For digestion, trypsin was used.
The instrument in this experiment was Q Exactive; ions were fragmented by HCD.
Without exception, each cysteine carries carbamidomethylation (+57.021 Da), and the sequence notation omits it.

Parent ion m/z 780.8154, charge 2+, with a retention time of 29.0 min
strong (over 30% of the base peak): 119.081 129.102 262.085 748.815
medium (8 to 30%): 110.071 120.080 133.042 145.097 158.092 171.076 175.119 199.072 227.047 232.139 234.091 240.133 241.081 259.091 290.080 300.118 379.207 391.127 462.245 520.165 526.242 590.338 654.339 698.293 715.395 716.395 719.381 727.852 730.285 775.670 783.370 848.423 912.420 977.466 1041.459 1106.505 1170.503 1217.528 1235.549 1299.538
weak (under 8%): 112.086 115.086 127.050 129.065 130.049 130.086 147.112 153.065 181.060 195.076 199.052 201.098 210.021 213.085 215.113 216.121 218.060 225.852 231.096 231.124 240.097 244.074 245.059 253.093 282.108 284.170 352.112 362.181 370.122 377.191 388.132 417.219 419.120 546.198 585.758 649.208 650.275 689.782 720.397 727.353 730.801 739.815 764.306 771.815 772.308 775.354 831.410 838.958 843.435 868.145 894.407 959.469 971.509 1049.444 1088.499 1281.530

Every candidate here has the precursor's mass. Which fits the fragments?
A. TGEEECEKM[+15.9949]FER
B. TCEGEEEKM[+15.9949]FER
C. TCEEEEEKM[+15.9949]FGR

Option C. Matched b and y ions: 3 for A, 8 for B and 17 for C.

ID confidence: 0.99
Fragment ions: 262.085 b2; 748.815 precursor-CH4SO^2; 1235.549 y10-CH4SO; 175.119 y1; 462.245 y4-CH4SO; 977.466 y8-CH4SO; 848.423 y7-CH4SO; 590.338 y5-CH4SO; 1106.505 y9-CH4SO; 379.207 y3; 391.127 b3; 232.139 y2; 133.042 immonium C(cam); 719.381 y6-CH4SO; 234.091 a2; 1041.459 y8; 120.080 immonium F; 1170.503 y9; 912.420 y7; 1299.538 y10; 158.092 y1-NH3; 654.339 y5; 783.370 y6; 526.242 y4; 520.165 b4; 730.285 y11^2; 698.293 y11-CH4SO^2; 772.308 precursor-NH3^2; 112.086 immonium R-NH3; 650.275 y10^2; 388.132 int. EEE; 370.122 int. EEE-H2O; 771.815 precursor-H2O^2; 419.120 int. CEE; 215.113 y2-NH3; 894.407 y7-H2O; 244.074 b2-H2O; 1281.530 y10-H2O; 649.208 b5; 362.181 y3-NH3; 585.758 y9^2